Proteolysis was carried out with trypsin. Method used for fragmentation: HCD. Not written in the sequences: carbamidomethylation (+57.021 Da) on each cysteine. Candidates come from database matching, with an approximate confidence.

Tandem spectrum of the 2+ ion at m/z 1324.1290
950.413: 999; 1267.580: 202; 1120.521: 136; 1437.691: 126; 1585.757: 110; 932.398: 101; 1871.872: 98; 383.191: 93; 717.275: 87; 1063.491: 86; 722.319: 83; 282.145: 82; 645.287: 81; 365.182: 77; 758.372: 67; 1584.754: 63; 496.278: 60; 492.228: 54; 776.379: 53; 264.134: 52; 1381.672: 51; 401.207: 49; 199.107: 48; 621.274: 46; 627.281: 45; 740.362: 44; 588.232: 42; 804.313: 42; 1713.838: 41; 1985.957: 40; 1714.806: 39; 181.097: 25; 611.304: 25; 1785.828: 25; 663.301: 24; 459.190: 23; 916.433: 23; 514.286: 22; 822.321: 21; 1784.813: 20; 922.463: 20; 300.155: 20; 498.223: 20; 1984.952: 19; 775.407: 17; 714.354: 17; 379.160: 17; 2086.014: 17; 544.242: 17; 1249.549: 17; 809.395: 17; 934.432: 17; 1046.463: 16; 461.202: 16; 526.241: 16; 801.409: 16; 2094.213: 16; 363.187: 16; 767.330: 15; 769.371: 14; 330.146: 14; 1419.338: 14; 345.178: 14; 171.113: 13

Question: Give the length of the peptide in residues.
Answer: Length: 24 residues.

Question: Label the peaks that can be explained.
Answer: GI internal (171.113) | PT-H2O internal (181.097) | PT internal (199.107) | PTT-H2O internal (282.145) | PTT internal (300.155) | PMT internal (330.146) | y3-H2O (345.178) | y3 (363.187) | PMTE internal (459.190) | b4 (461.202) | y4 (492.228) | PTTTI internal (514.286) | b5-H2O (544.242) | PMTEE internal (588.232) | y5 (621.274) | b6-H2O (645.287) | b6 (663.301) | PMTEEE internal (717.275) | y6 (722.319) | b7-H2O (758.372) | b7 (776.379) | b9-H2O (916.433) | y8-H2O (932.398) | y8 (950.413) | y9-NH3 (1046.463) | b10 (1063.491) | y10 (1120.521) | b12 (1267.580) | y13 (1437.691) | b15 (1584.754) | b15 iso1 (1585.757) | y17 (1871.872) | y18 (1984.952) | y18 iso1 (1985.957) | y19 (2086.014)

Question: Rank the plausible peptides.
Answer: FDPTTTISAEFGIFGIPMTEEESK (prob. 0.99)

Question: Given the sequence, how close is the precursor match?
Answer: The calculated m/z equals 1324.1278; accordingly, the error equals +0.9 ppm.

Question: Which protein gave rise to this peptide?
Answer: Arginase (AZI85_11035, A0A150WCD4, Bdellovibrio bacteriovorus), residues 8 to 31; the same sequence is also encoded elsewhere (other genes: 2).

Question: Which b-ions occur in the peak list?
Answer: b4, b6, b7, b10, b12 and b15.

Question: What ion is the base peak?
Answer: mz=950.413; ion=y8; description=the last 8 residues (PMTEEESK), charge 1+